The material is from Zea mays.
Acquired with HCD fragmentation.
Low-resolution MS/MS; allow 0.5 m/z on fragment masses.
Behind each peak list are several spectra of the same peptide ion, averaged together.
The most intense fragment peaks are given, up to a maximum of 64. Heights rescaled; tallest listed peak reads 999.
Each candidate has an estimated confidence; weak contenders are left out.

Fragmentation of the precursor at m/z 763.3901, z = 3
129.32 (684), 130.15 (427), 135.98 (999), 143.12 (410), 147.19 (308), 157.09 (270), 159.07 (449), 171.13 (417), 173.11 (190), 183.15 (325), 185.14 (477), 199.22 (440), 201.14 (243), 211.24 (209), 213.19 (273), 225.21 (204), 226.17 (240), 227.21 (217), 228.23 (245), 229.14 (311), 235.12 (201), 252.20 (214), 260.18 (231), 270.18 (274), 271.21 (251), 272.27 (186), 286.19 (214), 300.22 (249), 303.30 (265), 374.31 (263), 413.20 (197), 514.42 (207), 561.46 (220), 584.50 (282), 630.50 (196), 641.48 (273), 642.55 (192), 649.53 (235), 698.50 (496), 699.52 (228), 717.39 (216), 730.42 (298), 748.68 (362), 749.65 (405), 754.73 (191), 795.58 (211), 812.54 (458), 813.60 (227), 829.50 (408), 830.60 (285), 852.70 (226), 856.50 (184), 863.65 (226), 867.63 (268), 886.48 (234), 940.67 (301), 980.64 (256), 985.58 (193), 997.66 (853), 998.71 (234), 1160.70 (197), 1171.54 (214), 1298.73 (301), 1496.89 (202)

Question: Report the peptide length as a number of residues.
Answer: Number of residues: 23.

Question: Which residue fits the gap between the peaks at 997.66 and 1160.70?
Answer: The interval measures 163.04 and matches tyrosine (Y), residue mass 163.06.

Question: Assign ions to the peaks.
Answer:
y1	147.19
y3	303.30
y4	374.31
y6	584.50
y7	641.48
y8	698.50
y9	812.54
y11	940.67
y12	997.66
y13	1160.70
b2	213.19
b4	514.42
b7	829.50
y2-H2O	228.23
y3-NH3	286.19
y12-NH3	980.64
a2	185.14
b6 or y16^2	730.42
imm. Y	135.98
imm. W	159.07
y8 iso1	699.52
y9 iso1	813.60
y12 iso1	998.71

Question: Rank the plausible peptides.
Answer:
* VLWDSEVVEAYGGANGGPLAGVK (99%)

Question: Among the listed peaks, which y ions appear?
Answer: y1, y3, y4, y6, y7, y8, y9, y11, y12 and y13.

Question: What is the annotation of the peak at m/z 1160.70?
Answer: At m/z 1160.70: y13, corresponding to the last 13 residues (YGGANGGPLAGVK), charge 1+.

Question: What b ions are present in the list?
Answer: b2, b4 and b7.

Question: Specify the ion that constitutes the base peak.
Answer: m/z 135.98 is identified as imm. Y, representing the immonium ion of tyrosine.